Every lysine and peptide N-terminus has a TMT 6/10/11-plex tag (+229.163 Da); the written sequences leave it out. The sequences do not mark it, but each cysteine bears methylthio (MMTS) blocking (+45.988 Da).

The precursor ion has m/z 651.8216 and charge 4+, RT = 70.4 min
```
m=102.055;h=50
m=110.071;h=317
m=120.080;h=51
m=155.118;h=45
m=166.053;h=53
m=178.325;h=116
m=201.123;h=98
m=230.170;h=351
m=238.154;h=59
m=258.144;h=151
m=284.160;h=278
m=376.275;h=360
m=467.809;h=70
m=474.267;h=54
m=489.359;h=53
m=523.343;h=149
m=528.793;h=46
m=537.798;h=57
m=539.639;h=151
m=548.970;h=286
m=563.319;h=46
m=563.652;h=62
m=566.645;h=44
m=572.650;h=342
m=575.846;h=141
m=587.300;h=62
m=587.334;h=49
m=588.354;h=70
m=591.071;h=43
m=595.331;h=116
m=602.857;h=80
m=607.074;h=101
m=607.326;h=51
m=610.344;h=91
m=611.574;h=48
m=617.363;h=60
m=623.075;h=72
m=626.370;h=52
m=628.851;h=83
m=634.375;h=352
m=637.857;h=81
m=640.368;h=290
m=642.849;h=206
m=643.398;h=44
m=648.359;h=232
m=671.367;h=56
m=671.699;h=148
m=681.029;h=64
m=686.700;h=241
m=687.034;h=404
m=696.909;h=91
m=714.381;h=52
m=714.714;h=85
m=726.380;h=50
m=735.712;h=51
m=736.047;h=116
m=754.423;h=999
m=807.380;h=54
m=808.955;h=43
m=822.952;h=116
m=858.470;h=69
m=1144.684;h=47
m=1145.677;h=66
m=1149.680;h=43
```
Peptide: YKAISEELDHALNDM(+15.99)TS(+79.97)I
Chance of being right: 70%
Runners-up: YKAISEELDHALNDM(+15.99)T(+79.97)SI, probability 30%
Protein match: Tropomyosin alpha-1 chain (Tpm1, P58771)
Observed mass: 2603.257 Da
Labelled peaks (best match): 102.055 immonium E; 110.071 immonium H; 201.123 y2-H3PO4; 230.170 cleaved tag; 467.809 b4^2; 548.970 b10^3; 572.650 b11^3; 575.846 b6^2; 610.344 b12^3; 640.368 b7^2; 648.359 b13^3; 686.700 b14^3; 687.034 b14^3 M+1; 696.909 b8^2; 735.712 b15^3; 736.047 b15^3 M+1; 754.423 b9^2; 822.952 b10^2; 858.470 b11^2

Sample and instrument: The sample is from Mus musculus. The sample: strain: C57BL/6J; material: quadriceps muscle; extract: TiO2 phosphopeptide enrichment (acetyl-lysine flow-through); sex: female; mixed groups: young, aged, aged + Corylin, pooled reference. Protein cleavage by trypsin. Measured on Orbitrap Fusion Lumos.